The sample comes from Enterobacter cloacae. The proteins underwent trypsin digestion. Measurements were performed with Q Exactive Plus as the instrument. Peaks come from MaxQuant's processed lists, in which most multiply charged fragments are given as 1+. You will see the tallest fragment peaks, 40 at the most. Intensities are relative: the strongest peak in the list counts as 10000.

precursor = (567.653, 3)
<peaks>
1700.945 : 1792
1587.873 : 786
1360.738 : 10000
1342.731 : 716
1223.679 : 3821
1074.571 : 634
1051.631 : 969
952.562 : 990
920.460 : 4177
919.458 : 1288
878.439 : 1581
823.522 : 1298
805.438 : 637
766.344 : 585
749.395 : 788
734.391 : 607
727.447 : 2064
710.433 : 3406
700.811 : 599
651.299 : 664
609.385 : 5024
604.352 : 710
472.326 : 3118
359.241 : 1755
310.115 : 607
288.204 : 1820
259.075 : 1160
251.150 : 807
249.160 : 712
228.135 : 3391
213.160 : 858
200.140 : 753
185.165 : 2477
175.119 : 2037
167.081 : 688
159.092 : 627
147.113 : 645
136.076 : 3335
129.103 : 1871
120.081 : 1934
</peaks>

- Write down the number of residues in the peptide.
  Its length is 15 residues.

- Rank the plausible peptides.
  LNIHGDVELTHLAIR [99%]

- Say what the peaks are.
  [(175.119, "y1 +R"), (288.204, "y2 +I"), (359.241, "y3 +A"), (472.326, "y4 +L"), (609.385, "y5 +H"), (710.433, "y6 +T"), (823.522, "y7 +L"), (952.562, "y8 +E"), (1051.631, "y9 +V"), (1223.679, "y11 +GD"), (1360.738, "y12 +H"), (1587.873, "y14 +NI"), (228.135, "b2 +LN"), (749.395, "b7"), (878.439, "b8 +E"), (1074.571, "b10-H2O"), (200.140, "a2"), (1700.945, "precursor"), (251.150, "IH internal"), (310.115, "HGD internal")]

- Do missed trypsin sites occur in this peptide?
  Count: 0.

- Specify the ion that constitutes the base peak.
  m/z 1360.738 is due to y12, that is, the last 12 residues (HGDVELTHLAIR), charge 1+.

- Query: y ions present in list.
  y1, y2, y3, y4, y5, y6, y7, y8, y9, y11, y12 and y14.